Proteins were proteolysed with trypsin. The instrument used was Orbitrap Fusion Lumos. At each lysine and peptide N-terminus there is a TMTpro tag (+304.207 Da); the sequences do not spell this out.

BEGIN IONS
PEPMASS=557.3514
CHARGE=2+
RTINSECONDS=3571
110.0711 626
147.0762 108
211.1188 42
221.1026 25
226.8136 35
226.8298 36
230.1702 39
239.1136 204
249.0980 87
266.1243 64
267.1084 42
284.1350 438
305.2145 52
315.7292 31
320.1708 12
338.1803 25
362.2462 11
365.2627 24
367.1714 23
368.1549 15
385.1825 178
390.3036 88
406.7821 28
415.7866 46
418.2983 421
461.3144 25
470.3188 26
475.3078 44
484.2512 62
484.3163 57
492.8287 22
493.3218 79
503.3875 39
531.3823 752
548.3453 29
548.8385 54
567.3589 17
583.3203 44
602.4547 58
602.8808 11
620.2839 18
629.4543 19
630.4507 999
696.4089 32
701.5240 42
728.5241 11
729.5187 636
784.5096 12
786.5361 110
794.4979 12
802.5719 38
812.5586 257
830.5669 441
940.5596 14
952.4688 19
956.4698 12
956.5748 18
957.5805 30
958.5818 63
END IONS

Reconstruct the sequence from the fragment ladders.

The uncharged mass of the precursor at m/z 557.3514 (2+) is 1112.688 Da.

y ladder, starting at 19.018 for water plus a proton, read from the C-terminus:
y1 147.0762: +128.0584 = Q
y2 284.1350: +137.0588 = H
y3 385.1825: +101.0475 = T
y4 484.2512: +99.0687 = V
y5 583.3203: +99.0691 = V
y6 696.4089: +113.0886 = L/I
Going from the last y ion to the whole peptide (MH+): 417.29 = L/I with the terminal +304.21

b series, N-terminal end first, starting from the mass of a proton (1.007):
b1 418.2983: +417.2910 = L/I with the terminal +304.21
b2 531.3823: +113.0840 = L/I
b3 630.4507: +99.0684 = V
b4 729.5187: +99.0680 = V
b5 830.5669: +101.0482 = T
The whole peptide (MH+ - H2O) lies 265.12 above the last b ion, matching tentatively H + Q, order unknown

The matching sequence is LIVVTHQ, which has a calculated mass of 1112.688 Da. The ladders do not distinguish L from I.

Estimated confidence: very high
Peaks accounted for:
y1 147.0762
y2 284.1350
y3 385.1825
y4 484.2512
y5 583.3203
y6 696.4089
b1 418.2983
b2 531.3823
b3 630.4507
b4 729.5187
b5 830.5669
b6++ 484.3163
y2-H2O 266.1243
y2-NH3 267.1084
y3-H2O 367.1714
y3-NH3 368.1549
b5-H2O 812.5586
b6-H2O++ 475.3078
a1 390.3036
a2 503.3875
a3 602.4547
a4 701.5240
a5 802.5719
prec-H2O++ 548.3453
prec-NH3++ 548.8385
internal-TH-CO 211.1188
internal-TH-H2O 221.1026
internal-TH 239.1136
internal-VTH-H2O 320.1708
internal-VTH 338.1803
H immonium 110.0711
cleaved tag 305.2145